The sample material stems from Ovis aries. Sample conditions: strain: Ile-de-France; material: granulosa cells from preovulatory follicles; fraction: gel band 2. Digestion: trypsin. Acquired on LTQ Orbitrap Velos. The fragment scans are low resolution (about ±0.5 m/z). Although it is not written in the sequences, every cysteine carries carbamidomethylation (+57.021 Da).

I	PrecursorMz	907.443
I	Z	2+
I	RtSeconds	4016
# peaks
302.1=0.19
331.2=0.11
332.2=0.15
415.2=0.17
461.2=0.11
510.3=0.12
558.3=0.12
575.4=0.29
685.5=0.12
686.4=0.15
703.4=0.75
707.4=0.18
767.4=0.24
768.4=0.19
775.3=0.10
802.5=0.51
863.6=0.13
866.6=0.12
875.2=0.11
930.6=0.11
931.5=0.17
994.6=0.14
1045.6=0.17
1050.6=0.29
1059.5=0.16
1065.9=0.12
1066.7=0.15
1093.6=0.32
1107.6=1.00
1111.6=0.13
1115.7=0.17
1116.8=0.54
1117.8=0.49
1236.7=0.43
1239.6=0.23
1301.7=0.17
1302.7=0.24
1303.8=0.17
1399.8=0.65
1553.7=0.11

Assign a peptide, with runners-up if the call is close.
VMAIYEGFTVQNEANK
Certainty: very high

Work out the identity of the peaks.
332.2: y3+; 461.2: y4+; 575.4: y5+; 703.4: y6+; 802.5: y7+; 1050.6: y9+; 1107.6: y10+; 1236.7: y11+; 1399.8: y12+; 302.1: b3+; 415.2: b4+; 707.4: b6+; 1111.6: b10+; 1239.6: b11+; 1553.7: b14+; 558.3: y5-NH3+; 685.5: y6-H2O+; 686.4: y6-NH3+; 994.6: b9-H2O+; 1093.6: b10-H2O+

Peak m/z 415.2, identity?
Assignment for m/z 415.2: b4+, i.e. the first 4 residues (VMAI), charge 1+.

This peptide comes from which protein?
Fibrinogen beta chain (JEQ12_007054, A0A836CUX2), residues 355 to 370; number of other genes with the same peptide: 1.